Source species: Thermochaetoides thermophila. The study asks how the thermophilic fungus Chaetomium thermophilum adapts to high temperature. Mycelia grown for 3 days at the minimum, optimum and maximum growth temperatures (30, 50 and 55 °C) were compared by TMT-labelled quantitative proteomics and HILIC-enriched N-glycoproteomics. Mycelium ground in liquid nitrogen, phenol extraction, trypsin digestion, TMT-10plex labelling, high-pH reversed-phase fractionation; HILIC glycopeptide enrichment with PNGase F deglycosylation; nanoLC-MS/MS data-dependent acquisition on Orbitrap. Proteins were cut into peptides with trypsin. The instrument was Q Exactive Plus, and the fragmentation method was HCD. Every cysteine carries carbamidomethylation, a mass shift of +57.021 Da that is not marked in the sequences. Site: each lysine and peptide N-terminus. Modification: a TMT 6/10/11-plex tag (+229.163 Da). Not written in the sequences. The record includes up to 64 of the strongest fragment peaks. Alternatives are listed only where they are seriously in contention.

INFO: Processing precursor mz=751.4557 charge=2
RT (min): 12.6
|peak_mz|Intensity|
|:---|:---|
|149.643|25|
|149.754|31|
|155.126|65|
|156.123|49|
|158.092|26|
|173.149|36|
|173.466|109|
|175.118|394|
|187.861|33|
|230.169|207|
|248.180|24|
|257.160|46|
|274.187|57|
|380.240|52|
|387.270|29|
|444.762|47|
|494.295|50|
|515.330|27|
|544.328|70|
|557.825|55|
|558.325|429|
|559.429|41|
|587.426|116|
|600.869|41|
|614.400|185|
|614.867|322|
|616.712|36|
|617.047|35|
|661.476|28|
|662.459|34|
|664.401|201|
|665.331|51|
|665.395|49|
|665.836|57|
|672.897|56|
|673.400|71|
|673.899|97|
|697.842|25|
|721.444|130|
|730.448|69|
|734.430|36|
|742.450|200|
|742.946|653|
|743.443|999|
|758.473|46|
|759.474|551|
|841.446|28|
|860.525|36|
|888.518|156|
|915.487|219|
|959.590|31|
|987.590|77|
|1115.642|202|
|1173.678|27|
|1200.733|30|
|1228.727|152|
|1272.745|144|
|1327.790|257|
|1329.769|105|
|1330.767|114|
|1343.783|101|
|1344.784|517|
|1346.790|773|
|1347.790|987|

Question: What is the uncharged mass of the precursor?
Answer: By the relation M = (m/z − 1.00728) × 2, M is 1500.897 Da.

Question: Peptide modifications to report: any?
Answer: The answer is no.

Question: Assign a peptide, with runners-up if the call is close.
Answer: KGDEVQIVR
Match confidence: secure

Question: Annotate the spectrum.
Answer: 158.092 y1-NH3 | 175.118 y1 | 230.169 tag ion | 257.160 y2-NH3 | 274.187 y2 | 387.270 y3 | 444.762 b4++ | 494.295 b5++ | 515.330 y4 | 558.325 b6++ | 559.429 a1 | 587.426 b1 | 614.400 y5 | 614.867 b7++ | 664.401 b8++ | 742.450 precursor-H2O++ | 742.946 precursor-NH3++ | 743.443 y6 | 759.474 b3 | 841.446 y7-NH3 | 860.525 a4 | 888.518 b4 | 915.487 y8 | 959.590 a5 | 987.590 b5 | 1115.642 b6 | 1200.733 a7 | 1228.727 b7 | 1327.790 b8

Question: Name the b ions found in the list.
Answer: b1, b3, b4, b5, b6, b7 and b8.